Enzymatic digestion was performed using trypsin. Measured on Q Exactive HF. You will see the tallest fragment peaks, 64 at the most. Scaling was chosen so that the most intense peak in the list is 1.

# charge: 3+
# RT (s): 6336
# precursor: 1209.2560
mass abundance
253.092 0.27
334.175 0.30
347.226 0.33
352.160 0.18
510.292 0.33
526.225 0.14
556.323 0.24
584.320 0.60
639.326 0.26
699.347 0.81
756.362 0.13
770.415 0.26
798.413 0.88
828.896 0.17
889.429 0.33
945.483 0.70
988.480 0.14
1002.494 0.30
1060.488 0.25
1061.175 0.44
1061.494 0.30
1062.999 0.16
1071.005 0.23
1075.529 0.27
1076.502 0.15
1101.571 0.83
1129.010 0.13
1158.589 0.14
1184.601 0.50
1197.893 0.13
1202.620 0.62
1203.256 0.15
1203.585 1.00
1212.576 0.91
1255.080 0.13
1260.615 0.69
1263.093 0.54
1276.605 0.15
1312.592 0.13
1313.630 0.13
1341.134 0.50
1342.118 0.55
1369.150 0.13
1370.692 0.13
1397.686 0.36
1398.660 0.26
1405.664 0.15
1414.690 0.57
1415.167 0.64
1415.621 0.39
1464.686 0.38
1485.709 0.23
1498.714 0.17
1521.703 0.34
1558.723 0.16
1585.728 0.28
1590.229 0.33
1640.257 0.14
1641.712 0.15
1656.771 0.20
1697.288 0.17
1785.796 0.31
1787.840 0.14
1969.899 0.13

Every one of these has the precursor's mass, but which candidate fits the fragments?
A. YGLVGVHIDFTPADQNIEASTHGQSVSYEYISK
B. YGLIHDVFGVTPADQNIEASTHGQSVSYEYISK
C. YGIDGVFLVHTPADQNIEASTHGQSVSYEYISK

Choose B, YGLIHDVFGVTPADQNIEASTHGQSVSYEYISK. Per candidate, the matched b and y ions number 26 for A, 34 for B and 26 for C.

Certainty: 99%
Peak annotations:
253.092,internal-HD
334.175,b(3)
347.226,y(3)
352.160,internal-HDV
510.292,y(4)
526.225,internal-PADQN
556.323,a(5)
584.320,b(5)
639.326,y(5)
699.347,b(6)
770.415,a(7)
798.413,b(7)
828.896,y(15)^2+
889.429,y(7)
945.483,b(8)
988.480,y(8)
1002.494,b(9)
1071.005,y(19)^2+
1075.529,y(9)
1101.571,b(10)
1184.601,b(11)-H2O
1202.620,b(11)
1203.256,prec-H2O^3+
1203.585,y(10)
1212.576,y(22)^2+
1260.615,y(11)
1263.093,y(23)^2+
1341.134,y(25)^2+
1369.150,b(26)^2+
1370.692,b(13)
1397.686,y(12)
1405.664,y(26)-H2O^2+
1414.690,y(26)^2+
1485.709,b(14)
1498.714,y(13)
1521.703,y(28)^2+
1558.723,b(29)^2+
1585.728,y(14)
1590.229,y(29)^2+
1640.257,b(30)^2+
1656.771,y(15)
1785.796,y(16)